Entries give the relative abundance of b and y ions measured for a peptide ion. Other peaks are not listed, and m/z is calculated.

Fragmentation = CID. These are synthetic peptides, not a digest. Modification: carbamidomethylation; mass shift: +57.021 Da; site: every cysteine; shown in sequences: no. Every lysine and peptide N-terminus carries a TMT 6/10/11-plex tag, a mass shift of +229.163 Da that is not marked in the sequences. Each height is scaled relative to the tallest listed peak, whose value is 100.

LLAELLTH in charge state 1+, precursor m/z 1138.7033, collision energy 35
343.2543(3) <b1>|456.3383(5) <b2>|527.3754(8) <b3>|612.3351(2) <y5>|656.4180(34) <b4>|683.3723(2) <y6>|
769.5021(56) <b5>|796.4564(29) <y7>|882.5862(89) <b6>|983.6339(100) <b7>

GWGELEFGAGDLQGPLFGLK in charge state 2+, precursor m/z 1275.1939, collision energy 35
376.2757(14) <y1>|473.2710(14) <b2>|489.3598(5) <y2>|530.2924(9) <b3>|546.3813(27) <y3>|659.3350(29) <b4>|
687.4031(8) <y11²⁺>|693.4497(25) <y4>|722.9217(4) <y12²⁺>|751.4324(6) <y13²⁺>|772.4191(19) <b5>|806.5338(8) <y5>|
824.9666(8) <y14²⁺>|889.4879(8) <y15²⁺>|901.4617(63) <b6>|903.5865(24) <y6>|946.0300(6) <y16²⁺>|960.6080(77) <y7>|
1010.5513(4) <y17²⁺>|1039.0620(10) <y18²⁺>|1048.5302(43) <b7>|1088.6665(14) <y8>|1105.5516(20) <b8>|1132.1017(19) <y19²⁺>|
1176.5887(43) <b9>|1201.7506(100) <y9>|1233.6101(23) <b10>|1316.7776(10) <y10>|1348.6371(95) <b11>|1373.7991(35) <y11>|
1444.8362(14) <y12>|1461.7212(13) <b12>|1501.8575(41) <y13>|1589.7798(41) <b13>|1646.8011(15) <b14>|1648.9260(35) <y14>|
1743.8540(4) <b15>|1777.9686(18) <y15>|1856.9380(14) <b16>|1891.0526(16) <y16>

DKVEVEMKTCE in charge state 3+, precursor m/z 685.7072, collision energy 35
308.0911(3) <y2>|345.1971(22) <b1>|351.7312(12) <b2²⁺>|401.2654(17) <b3²⁺>|409.1388(3) <y3>|465.7867(100) <b4²⁺>|
515.3209(19) <b5²⁺>|579.8422(72) <b6²⁺>|627.7990(40) <y8²⁺>|645.3624(19) <b7²⁺>|677.3332(1) <y9²⁺>|702.4550(4) <b2>|
766.3967(18) <y4>|801.5234(4) <b3>|823.9913(31) <b8²⁺>|855.9622(62) <y10²⁺>|874.5152(10) <b9²⁺>|897.4371(31) <y5>|
930.5660(7) <b4>|954.5305(2) <b10²⁺>|1026.4797(21) <y6>|1029.6345(4) <b5>|1125.5481(21) <y7>|1158.6770(6) <b6>|
1254.5907(7) <y8>|1289.7175(3) <b7>|1353.6592(3) <y9>

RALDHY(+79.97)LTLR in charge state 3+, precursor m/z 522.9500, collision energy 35
175.1190(3) <y1>|193.6393(2) <b1²⁺>|229.1579(2) <b2²⁺>|285.6999(4) <b3²⁺>|288.2030(2) <y2>|343.2133(100) <b4²⁺>|
389.2507(2) <y3>|411.7428(3) <b5²⁺>|441.7153(2) <y6²⁺>|457.3084(1) <b2>|499.2288(3) <y7²⁺>|533.2576(2) <b6²⁺>|
570.3925(1) <b3>|589.7997(2) <b7²⁺>|591.2894(1) <y9²⁺>|640.3235(2) <b8²⁺>|685.4194(3) <b4>|696.8655(2) <b9²⁺>|
745.3644(6) <y5>|882.4233(31) <y6>|997.4503(1) <y7>

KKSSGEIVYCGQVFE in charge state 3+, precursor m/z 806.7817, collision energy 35
295.1288(7) <y2>|394.1973(1) <y3>|652.9107(5) <b6²⁺>|709.4527(32) <b7²⁺>|739.3079(2) <y6>|758.9869(27) <b8²⁺>|
840.5186(23) <b9²⁺>|902.3713(3) <y7>|920.5339(9) <b10²⁺>|949.0447(8) <b11²⁺>|1013.0739(80) <b12²⁺>|1062.6082(100) <b13²⁺>|
1136.1423(5) <b14²⁺>

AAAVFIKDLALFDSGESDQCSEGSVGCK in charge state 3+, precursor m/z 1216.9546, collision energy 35
372.2444(3) <b2>|376.2757(4) <y1>|443.2816(7) <b3>|536.3064(5) <y2>|542.3500(10) <b4>|580.3838(6) <b7²⁺>|
593.3278(27) <y3>|637.8973(45) <b8²⁺>|670.8104(2) <y10²⁺>|689.4184(8) <b5>|692.3962(10) <y4>|694.4393(21) <b9²⁺>|
728.3239(1) <y11²⁺>|729.9579(22) <b10²⁺>|779.4283(8) <y5>|786.4999(31) <b11²⁺>|802.5024(5) <b6>|836.4498(25) <y6>|
860.0341(17) <b12²⁺>|908.3879(3) <y15²⁺>|917.5476(100) <b13²⁺>|961.0636(6) <b14²⁺>|965.4924(7) <y7>|989.5743(5) <b15²⁺>|
1039.4357(4) <y17²⁺>|1052.5244(17) <y8>|1054.0956(23) <b16²⁺>|1095.9777(3) <y18²⁺>|1097.6117(6) <b17²⁺>|1131.4962(5) <y19²⁺>|
1155.1251(71) <b18²⁺>|1159.7604(9) <b7>|1188.0382(9) <y20²⁺>|1274.7872(11) <b8>|1299.1697(10) <b20²⁺>|1340.6136(23) <y10>|
1342.6858(9) <b21²⁺>|1387.8713(8) <b9>|1407.2070(23) <b22²⁺>|1424.1807(4) <y22²⁺>|1435.7178(9) <b23²⁺>|1455.6405(6) <y11>|
1458.9084(12) <b10>|1479.2338(7) <b24²⁺>|1480.7228(8) <y23²⁺>|1528.7679(18) <b25²⁺>|1542.6726(17) <y12>|1554.2570(14) <y24²⁺>|
1557.2787(3) <b26²⁺>|1571.9926(10) <b11>|1603.7911(4) <y25²⁺>|1637.2941(9) <b27²⁺>|1639.3097(7) <y26²⁺>|1671.7152(4) <y13>|
1674.8282(6) <y27²⁺>|1719.0609(6) <b12>|1728.7366(9) <y14>|1815.7687(38) <y15>|1834.0879(8) <b13>|1921.1199(2) <b14>|
1930.7957(11) <y16>|1978.1414(2) <b15>

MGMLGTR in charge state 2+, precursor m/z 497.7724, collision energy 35
175.1190(37) <y1>|223.6397(2) <y4²⁺>|276.1666(3) <y2>|317.6707(3) <y6²⁺>|333.1881(21) <y3>|361.2107(19) <b1>|
418.2321(16) <b2>|446.2722(15) <y4>|549.2726(100) <b3>|577.3126(16) <y5>|634.3341(51) <y6>|662.3567(62) <b4>|
719.3782(47) <b5>|820.4258(53) <b6>

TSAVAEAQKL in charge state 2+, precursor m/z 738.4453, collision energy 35
331.2179(14) <b1>|418.2499(18) <b2>|489.3598(73) <y2>|588.3555(54) <b4>|617.4184(22) <y3>|659.3926(50) <b5>|
672.8980(100) <b9²⁺>|688.4555(63) <y4>|788.4351(48) <b6>|817.4981(34) <y5>|859.4723(22) <b7>|888.5352(77) <y6>|
987.5308(57) <b8>|1058.6407(18) <y8>|1145.6727(34) <y9>

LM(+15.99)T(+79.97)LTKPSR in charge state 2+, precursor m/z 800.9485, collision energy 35
262.1510(3) <y2>|343.2543(11) <b1>|358.7345(3) <y4²⁺>|359.2037(57) <y3>|490.2897(9) <b2>|556.3073(3) <y7²⁺>|
621.8503(11) <b6²⁺>|629.8250(5) <y8²⁺>|670.3767(5) <b7²⁺>|671.3037(10) <b3>|713.8927(11) <b8²⁺>|716.4617(95) <y4>|
784.3878(27) <b4>|817.5093(30) <y5>|885.4354(6) <b5>|930.5934(100) <y6>|1111.6074(2) <y7>|1242.6934(20) <b6>|
1258.6428(5) <y8>|1426.7781(4) <b8>